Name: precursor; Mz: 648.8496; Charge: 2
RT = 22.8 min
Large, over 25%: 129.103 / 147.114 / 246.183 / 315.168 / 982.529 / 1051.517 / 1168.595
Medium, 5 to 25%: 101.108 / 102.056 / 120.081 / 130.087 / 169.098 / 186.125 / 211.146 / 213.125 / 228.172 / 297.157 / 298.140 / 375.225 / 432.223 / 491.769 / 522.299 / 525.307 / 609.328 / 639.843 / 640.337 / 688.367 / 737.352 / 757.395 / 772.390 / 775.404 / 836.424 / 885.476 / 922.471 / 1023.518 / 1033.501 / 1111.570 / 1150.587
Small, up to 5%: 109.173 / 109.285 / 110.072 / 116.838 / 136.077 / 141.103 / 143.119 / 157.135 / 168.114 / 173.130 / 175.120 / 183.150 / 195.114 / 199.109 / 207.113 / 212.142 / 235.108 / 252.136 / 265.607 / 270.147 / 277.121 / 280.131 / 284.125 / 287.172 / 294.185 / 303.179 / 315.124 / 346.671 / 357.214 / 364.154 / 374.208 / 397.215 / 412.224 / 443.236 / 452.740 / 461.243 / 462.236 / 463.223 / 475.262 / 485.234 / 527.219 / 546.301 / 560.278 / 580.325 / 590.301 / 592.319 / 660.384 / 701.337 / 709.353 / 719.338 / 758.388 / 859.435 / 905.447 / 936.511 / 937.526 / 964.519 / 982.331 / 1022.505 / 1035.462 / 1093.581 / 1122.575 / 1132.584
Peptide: KGEPLYSFEVK (near certain)
Modified residues: none
Molecular formula: C61H93N13O18
Theoretical neutral mass: 1295.6762 Da
Precursor mass error: +6.5 ppm
Intensity explained: 86%
Bond coverage: 10 of 10
Measured neutral mass: 1295.685 Da
Residues whose order the peaks leave open: none
Assignments: 101.108 [a1], 102.056 [imm(E)], 120.081 [imm(F)], 129.103 [y1-18], 130.087 [y1-17], 136.077 [imm(Y)], 147.114 [y1], 168.114 [b2-18], 169.098 [b2-17], 183.150 [int(PL-28)], 186.125 [b2], 207.113 [int(SF-28)], 211.146 [int(PL)], 228.172 [y2-18], 235.108 [int(SF)], 246.183 [y2], 277.121 [int(FE)], 284.125 [int(GEP)], 287.172 [a3], 297.157 [b3-18], 298.140 [b3-17], 315.168 [b3], 357.214 [y3-18], 364.154 [int(SFE)], 374.208 [int(PLY)], 375.225 [y3], 412.224 [b4], 461.243 [int(PLYS)], 463.223 [int(SFEV)], 491.769 [y8^2], 522.299 [y4], 525.307 [b5], 527.219 [int(YSFE)], 609.328 [y5], 639.843 [parent-18^2], 640.337 [parent-17^2], 688.367 [b6], 737.352 [int(PLYSFE)], 757.395 [b7-18], 772.390 [y6], 775.404 [b7], 885.476 [y7], 905.447 [b8-17], 922.471 [b8], 964.519 [y8-18], 982.529 [y8], 1023.518 [a9], 1033.501 [b9-18], 1051.517 [b9], 1111.570 [y9], 1132.584 [b10-18], 1150.587 [b10], 1168.595 [y10]

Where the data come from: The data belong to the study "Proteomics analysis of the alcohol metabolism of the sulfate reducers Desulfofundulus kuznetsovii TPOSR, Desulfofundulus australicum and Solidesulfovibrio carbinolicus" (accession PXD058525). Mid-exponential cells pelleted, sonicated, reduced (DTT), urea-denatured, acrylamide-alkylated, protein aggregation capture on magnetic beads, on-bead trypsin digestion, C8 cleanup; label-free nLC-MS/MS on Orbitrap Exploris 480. Recorded for this sample: material: cells; genotype: wild type; treatment: electron donor: ethanol; dose: 20 mM; medium: sulfate basal medium with cobalt and vitamin B12; time: mid-exponential phase. Digestion enzyme: trypsin. Instrument: Orbitrap Exploris 480 (fragmentation by HCD).